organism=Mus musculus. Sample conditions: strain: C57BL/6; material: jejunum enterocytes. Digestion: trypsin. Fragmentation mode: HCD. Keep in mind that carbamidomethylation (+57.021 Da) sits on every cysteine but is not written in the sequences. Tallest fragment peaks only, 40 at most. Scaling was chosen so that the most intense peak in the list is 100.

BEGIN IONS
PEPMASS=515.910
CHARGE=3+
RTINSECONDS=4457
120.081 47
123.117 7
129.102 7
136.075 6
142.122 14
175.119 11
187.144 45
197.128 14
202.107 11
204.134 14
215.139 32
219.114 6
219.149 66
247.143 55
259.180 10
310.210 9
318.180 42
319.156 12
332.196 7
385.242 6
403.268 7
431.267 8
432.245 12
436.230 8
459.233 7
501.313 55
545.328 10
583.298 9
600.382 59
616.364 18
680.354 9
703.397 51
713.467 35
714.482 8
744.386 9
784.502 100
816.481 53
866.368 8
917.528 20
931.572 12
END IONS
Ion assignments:
mz,ion
175.119,y1
436.230,y3
583.298,y4
680.354,y5
459.233,b3
866.368,b6
120.081,immonium F
136.075,immonium Y
Leading candidate: (+26.02)-RFEYEDPFFNR
P(correct): 0.30